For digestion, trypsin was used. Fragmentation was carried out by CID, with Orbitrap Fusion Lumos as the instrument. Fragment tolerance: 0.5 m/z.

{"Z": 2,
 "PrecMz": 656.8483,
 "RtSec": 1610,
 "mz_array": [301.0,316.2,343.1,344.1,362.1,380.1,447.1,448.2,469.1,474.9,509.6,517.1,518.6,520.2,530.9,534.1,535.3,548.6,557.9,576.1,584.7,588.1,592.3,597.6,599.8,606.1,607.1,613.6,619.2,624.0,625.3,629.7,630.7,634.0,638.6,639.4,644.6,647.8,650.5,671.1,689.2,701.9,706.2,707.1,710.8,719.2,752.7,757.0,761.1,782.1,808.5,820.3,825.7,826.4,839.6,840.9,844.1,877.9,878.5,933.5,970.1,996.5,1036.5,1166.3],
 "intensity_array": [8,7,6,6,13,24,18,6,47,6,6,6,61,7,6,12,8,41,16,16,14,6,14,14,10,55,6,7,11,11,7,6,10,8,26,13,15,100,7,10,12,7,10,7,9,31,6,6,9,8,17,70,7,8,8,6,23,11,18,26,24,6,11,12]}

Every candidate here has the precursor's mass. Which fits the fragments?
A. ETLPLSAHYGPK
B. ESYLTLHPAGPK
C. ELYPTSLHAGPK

Answer: B

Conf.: confident, 99%
Peak identities: y3 (301.0) | b3-18 (362.1) | b3 (380.1) | y5 (469.1) | b4-18 (474.9) | y10^2+ (548.6) | b5-18 (576.1) | y6-18 (588.1) | y11^2+ (592.3) | y6 (606.1) | y6 isotope (607.1) | p-18^2+ (647.8) | b6-18 (689.2) | y7 (719.2) | y8 (820.3) | b7 (844.1) | y9 (933.5) | b11 (1166.3)